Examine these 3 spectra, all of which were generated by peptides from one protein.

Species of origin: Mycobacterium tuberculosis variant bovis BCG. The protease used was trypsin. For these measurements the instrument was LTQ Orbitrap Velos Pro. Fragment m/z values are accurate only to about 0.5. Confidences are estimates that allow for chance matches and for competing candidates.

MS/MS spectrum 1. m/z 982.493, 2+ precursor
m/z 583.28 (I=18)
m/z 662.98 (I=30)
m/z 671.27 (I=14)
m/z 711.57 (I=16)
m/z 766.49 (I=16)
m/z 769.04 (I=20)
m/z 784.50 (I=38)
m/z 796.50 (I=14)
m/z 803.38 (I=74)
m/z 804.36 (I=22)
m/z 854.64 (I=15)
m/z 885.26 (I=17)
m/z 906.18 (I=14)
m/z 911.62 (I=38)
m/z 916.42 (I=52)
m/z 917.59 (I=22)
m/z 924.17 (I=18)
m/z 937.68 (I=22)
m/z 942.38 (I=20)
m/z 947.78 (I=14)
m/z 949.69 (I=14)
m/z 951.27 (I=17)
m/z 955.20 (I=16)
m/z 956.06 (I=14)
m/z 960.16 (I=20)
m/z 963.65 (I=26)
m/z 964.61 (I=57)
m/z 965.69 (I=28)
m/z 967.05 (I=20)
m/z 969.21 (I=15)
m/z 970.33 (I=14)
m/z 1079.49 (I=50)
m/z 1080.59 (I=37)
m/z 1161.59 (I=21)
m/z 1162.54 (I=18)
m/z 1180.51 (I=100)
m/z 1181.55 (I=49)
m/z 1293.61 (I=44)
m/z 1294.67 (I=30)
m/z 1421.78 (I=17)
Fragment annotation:
y5	583.28
b7	671.27
y12 2+	711.57
b8-H2O	766.49
y13 2+	769.04
b8	784.50
y7	803.38
y7 13C	804.36
y16 2+	911.62
y8	916.42
y8 13C	917.59
y9	1079.49
y9 13C	1080.59
b11	1161.59
y10	1180.51
y10 13C	1181.55
y11	1293.61
y11 13C	1294.67
y12	1421.78
Candidate sequences:
  AALGDDKLTYLGYSYGTR	firm, 99%

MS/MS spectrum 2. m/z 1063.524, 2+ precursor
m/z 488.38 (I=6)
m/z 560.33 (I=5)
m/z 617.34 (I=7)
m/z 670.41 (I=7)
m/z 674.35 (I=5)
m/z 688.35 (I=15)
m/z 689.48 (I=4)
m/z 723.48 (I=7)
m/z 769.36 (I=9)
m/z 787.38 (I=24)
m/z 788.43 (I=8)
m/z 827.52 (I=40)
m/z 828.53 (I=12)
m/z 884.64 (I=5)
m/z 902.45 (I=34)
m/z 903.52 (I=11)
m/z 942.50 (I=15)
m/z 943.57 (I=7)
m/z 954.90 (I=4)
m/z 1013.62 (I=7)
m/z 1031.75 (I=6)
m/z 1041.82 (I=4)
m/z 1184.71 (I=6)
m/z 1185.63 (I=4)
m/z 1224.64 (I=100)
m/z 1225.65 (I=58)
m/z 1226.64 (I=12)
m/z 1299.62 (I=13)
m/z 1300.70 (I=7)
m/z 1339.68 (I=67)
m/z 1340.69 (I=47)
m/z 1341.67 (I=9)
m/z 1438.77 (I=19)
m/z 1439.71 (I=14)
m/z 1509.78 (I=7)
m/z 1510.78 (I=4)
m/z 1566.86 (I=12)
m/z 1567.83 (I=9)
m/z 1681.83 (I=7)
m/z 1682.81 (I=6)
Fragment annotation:
y4	488.38
b5	560.33
b7	688.35
b7 13C	689.48
b8-H2O	769.36
b8	787.38
b8 13C	788.43
y7	827.52
y7 13C	828.53
b9-H2O	884.64
b9	902.45
b9 13C	903.52
y8	942.50
y8 13C	943.57
y9	1013.62
b12	1184.71
b12 13C	1185.63
y11	1224.64
y11 13C	1225.65
b13	1299.62
b13 13C	1300.70
y12	1339.68
y12 13C	1340.69
y13	1438.77
y13 13C	1439.71
y15	1566.86
y15 13C	1567.83
Candidate sequences:
  AM(ox)ILDGAVDPNADPIEAELR	firm, 99%

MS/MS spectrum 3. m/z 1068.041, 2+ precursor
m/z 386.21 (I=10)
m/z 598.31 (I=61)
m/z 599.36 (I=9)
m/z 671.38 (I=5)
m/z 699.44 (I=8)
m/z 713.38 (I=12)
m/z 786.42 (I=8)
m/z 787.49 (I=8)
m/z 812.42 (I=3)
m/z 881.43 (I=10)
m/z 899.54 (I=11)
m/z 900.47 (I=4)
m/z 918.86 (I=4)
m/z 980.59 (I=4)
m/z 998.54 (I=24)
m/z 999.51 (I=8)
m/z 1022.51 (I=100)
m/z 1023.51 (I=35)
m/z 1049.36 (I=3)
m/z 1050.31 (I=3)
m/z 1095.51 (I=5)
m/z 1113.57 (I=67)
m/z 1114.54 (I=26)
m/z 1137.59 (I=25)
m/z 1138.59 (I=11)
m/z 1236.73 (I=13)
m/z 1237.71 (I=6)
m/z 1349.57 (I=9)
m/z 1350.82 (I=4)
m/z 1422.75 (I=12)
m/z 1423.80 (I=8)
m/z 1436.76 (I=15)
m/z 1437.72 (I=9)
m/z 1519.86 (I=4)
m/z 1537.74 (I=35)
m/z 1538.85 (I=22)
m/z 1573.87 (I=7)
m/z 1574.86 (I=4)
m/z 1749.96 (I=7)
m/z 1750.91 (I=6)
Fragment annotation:
y3	386.21
y5	598.31
y5 13C	599.36
a6	671.38
b6	699.44
y6	713.38
b7	786.42
y14 2+	787.49
y7	812.42
b8-H2O	881.43
b8	899.54
b8 13C	900.47
b9-H2O	980.59
b9	998.54
b9 13C	999.51
y9	1022.51
y9 13C	1023.51
b10-H2O	1095.51
b10	1113.57
b10 13C	1114.54
y10	1137.59
y10 13C	1138.59
y11	1236.73
y11 13C	1237.71
y12	1349.57
b13	1422.75
b13 13C	1423.80
y13	1436.76
y13 13C	1437.72
b14-H2O	1519.86
b14	1537.74
b14 13C	1538.85
y14	1573.87
y14 13C	1574.86
b16	1749.96
b16 13C	1750.91
Candidate sequences:
  AVEVYHSLVDPLVDPDNPR	firm, 99%

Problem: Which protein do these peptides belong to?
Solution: Serine protease Hip1 (hip1, P9WHR3).

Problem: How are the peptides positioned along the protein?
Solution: AALGDDKLTYLGYSYGTR (215-232), AMILDGAVDPNADPIEAELR (247-266), AVEVYHSLVDPLVDPDNPR (297-315).

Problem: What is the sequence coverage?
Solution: The covered part amounts to 57 of 520 residues (11%).